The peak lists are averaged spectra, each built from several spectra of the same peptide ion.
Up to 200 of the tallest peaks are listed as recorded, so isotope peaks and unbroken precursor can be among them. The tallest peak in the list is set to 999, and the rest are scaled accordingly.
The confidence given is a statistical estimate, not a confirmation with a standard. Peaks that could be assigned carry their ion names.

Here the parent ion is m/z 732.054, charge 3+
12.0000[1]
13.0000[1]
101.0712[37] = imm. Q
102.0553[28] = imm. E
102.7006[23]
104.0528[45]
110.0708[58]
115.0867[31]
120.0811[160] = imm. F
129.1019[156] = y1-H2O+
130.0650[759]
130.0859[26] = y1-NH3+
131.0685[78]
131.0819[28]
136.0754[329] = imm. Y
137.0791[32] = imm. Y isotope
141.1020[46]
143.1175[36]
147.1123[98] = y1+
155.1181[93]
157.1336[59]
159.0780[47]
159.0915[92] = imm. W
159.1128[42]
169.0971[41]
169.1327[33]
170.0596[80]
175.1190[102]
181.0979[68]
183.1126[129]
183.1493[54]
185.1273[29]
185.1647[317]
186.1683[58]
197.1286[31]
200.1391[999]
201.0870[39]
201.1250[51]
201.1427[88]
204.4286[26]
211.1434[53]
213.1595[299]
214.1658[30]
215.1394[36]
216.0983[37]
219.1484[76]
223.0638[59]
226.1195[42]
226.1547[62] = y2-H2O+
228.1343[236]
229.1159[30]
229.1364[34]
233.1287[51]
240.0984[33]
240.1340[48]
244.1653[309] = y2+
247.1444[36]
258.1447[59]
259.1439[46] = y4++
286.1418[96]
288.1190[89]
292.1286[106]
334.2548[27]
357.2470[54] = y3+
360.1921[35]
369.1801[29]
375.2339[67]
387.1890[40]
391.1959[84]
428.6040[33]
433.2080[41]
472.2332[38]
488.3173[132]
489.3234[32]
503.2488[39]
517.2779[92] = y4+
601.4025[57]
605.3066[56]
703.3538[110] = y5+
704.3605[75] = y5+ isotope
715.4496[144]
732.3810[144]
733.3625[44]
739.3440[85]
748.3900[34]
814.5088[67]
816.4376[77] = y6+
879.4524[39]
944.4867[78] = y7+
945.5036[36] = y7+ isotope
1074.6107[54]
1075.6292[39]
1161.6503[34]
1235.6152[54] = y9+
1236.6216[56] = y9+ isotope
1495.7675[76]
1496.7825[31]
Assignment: KFAEQKNIYQQLWC[Carbamidomethyl]LPK (very strong)
Modified residues: carbamidomethylation on C14
Molecular formula: C102H156N26O26S
Matched intensity: 24%
Stretches of unproven order: K1-I8, Y9-Q10

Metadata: Derived from Escherichia coli. For these spectra the fragmentation method was HCD.